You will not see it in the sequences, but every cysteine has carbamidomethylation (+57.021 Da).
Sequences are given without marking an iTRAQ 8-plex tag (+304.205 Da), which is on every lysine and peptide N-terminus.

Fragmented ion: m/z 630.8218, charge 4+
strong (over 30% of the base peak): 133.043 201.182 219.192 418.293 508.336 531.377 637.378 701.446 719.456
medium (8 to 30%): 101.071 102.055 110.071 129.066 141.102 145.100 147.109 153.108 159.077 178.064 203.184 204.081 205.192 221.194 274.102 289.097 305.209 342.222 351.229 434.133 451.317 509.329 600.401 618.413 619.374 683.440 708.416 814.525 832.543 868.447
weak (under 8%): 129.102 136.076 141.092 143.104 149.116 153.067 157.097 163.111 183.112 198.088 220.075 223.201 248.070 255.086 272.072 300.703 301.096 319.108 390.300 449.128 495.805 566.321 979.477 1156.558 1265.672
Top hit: LLSTLCSADVCQCAEGK [0.99]
Modified residues: only the fixed ones | Backbone bonds with an ion: 11 of 16 | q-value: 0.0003 | Protein match: Uncharacterized protein (LOC102189753, A0A452FKE5) | Precursor neutral mass: 2519.258 Da | Order not fixed by the main ion series: C6-D9, V10-Q12
Assignments: 101.071 [Q immonium] | 102.055 [E immonium] | 133.043 [C(cam) immonium] | 159.077 [SA internal] | 220.075 [CS-CO internal] | 248.070 [CS internal] | 274.102 [SAD internal] | 289.097 [CQ internal] | 301.096 [CSA-H2O internal] | 305.209 [cleaved tag] | 319.108 [CSA internal] | 390.300 [a1] | 418.293 [b1] | 434.133 [CSAD internal] | 449.128 [CQC internal] | 451.317 [y1] | 508.336 [y2] | 531.377 [b2] | 600.401 [b3-H2O] | 618.413 [b3] | 619.374 [y3-H2O] | 637.378 [y3] | 701.446 [b4-H2O] | 708.416 [y4] | 719.456 [b4] | 814.525 [b5-H2O] | 832.543 [b5] | 868.447 [y5] | 979.477 [y6-NH3] | 1265.672 [b9]

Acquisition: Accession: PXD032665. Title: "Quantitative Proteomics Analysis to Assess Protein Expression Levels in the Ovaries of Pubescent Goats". The biological material was derived from Capra hircus. Protease used: trypsin. The mass spectrometer used for acquisition was Q Exactive HF.